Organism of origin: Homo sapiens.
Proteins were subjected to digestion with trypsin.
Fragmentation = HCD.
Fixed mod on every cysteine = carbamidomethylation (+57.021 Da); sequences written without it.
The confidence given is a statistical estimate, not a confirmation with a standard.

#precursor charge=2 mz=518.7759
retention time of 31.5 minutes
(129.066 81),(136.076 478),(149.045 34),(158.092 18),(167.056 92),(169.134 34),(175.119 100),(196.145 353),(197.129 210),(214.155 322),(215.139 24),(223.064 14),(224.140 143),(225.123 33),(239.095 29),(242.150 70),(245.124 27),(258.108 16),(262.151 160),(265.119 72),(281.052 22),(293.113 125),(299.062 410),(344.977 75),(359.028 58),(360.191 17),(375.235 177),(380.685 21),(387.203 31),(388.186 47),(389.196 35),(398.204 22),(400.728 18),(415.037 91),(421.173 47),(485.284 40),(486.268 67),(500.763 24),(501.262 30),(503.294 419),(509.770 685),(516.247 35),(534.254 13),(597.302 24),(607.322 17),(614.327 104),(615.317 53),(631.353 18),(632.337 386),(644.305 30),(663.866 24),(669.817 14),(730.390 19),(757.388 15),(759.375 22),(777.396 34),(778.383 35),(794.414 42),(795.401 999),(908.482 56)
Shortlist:
1. QIYQ(deam)QLSR (prob. 0.99)
Mods: deamidation on Q4 | Calculated monoisotopic mass: 1035.5349 Da | Intensity explained: 72% | Bond coverage: 7 of 7 | Residues the ladder does not order: none
Annotated peaks:
(129.066 81) (n/a),(136.076 478) (immonium Y),(149.045 34) (n/a),(158.092 18) (y1-NH3),(167.056 92) (n/a),(169.134 34) (n/a),(175.119 100) (y1),(196.145 353) (n/a),(197.129 210) (n/a),(214.155 322) (a2),(215.139 24) (n/a),(223.064 14) (n/a),(224.140 143) (b2-H2O),(225.123 33) (b2-NH3),(239.095 29) (n/a),(242.150 70) (b2),(245.124 27) (y2-NH3),(258.108 16) (Q(deam)Q internal),(262.151 160) (y2),(265.119 72) (YQ(deam)-CO internal),(281.052 22) (n/a),(293.113 125) (YQ(deam) internal),(299.062 410) (n/a),(344.977 75) (n/a),(359.028 58) (n/a),(360.191 17) (n/a),(375.235 177) (y3),(380.685 21) (n/a),(387.203 31) (b3-H2O),(388.186 47) (b3-NH3),(389.196 35) (y6-H2O++),(398.204 22) (y6++),(400.728 18) (n/a),(415.037 91) (n/a),(421.173 47) (YQ(deam)Q internal),(485.284 40) (y4-H2O),(486.268 67) (y4-NH3),(500.763 24) (n/a),(501.262 30) (n/a),(503.294 419) (y4),(509.770 685) (p-H2O++),(516.247 35) (b4-H2O),(534.254 13) (b4),(597.302 24) (n/a),(607.322 17) (n/a),(614.327 104) (y5-H2O),(615.317 53) (y5-NH3),(631.353 18) (n/a),(632.337 386) (y5),(644.305 30) (b5-H2O),(663.866 24) (n/a),(669.817 14) (n/a),(730.390 19) (n/a),(757.388 15) (b6-H2O),(759.375 22) (n/a),(777.396 34) (y6-H2O),(778.383 35) (n/a),(794.414 42) (n/a),(795.401 999) (y6),(908.482 56) (y7)